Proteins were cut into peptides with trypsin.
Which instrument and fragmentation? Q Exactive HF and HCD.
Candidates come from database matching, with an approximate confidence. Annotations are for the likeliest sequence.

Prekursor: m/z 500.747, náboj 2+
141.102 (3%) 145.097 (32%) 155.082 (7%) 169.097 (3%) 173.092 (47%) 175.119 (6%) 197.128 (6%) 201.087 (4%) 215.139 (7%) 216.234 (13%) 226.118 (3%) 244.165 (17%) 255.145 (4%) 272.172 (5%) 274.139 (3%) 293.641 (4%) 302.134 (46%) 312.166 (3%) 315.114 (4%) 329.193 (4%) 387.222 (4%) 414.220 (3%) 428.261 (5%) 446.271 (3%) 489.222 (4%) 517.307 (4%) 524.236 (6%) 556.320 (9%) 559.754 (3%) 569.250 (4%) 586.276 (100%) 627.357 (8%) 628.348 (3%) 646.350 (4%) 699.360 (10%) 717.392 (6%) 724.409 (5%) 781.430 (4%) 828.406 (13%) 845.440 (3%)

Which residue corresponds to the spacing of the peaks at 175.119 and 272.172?
Measured gap 97.053 versus residue mass 97.053: a match to proline (P).

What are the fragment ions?
175.119	y1 +R
272.172	y2 +P
489.222	y4 +GC(cam)
586.276	y5 +P
293.641	y5++
699.360	y6 +I
828.406	y7 +E
173.092	b2 +TA
302.134	b3 +E
255.145	y2-NH3
569.250	y5-NH3
155.082	b2-H2O
145.097	a2
274.139	a3
201.087	int(AE)
315.114	int(PGC(cam))

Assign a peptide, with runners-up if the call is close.
TAEIPGC(cam)PR, probability 98%

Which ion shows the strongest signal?
m/z 586.276: y5, the last 5 residues (PGCPR), charge 1+.

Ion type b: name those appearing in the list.
b2 and b3.